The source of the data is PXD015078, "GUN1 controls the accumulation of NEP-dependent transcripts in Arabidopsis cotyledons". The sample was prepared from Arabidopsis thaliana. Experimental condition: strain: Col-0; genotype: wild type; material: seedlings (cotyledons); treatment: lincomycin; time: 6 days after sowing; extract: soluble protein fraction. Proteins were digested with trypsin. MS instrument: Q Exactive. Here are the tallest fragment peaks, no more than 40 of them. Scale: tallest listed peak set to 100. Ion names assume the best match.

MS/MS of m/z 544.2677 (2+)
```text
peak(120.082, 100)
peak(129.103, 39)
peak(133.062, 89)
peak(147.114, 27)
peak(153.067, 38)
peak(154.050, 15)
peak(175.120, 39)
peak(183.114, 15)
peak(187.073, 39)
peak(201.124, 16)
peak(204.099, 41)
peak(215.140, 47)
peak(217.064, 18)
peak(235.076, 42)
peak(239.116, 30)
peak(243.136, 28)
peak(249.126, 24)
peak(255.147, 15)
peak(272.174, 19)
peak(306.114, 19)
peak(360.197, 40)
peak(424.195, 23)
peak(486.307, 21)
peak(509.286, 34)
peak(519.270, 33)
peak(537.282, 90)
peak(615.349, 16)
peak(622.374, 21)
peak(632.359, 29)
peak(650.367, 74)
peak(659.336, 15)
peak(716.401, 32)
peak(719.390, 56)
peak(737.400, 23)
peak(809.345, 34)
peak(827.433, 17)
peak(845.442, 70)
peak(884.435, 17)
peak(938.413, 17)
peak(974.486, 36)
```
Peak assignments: {"y1": 133.062, "y2": 204.099, "b2": 239.116, "b5": 424.195, "b6": 537.282, "b7": 650.367, "b8": 737.400, "b9": 884.435, "y2-NH3": 187.073, "b6-H2O": 519.270, "b7-H2O": 632.359, "b8-H2O": 719.390, "b8-H2O 2+": 360.197, "a6": 509.286, "a7": 622.374, "internal LS-H2O": 183.114, "internal LS": 201.124, "internal SM(ox)-H2O": 217.064, "internal SM(ox)": 235.076, "internal SM(ox)A": 306.114}
Interpretation: HTGAGILSM(ox)AN 99%
Modified residues: oxidation on M9
Calculated monoisotopic mass: 1086.5128 Da
Measured neutral mass: 1086.521 Da
Peptide ends: one end was not made by the enzyme
Order taken from the database: H1-T2, G3-G5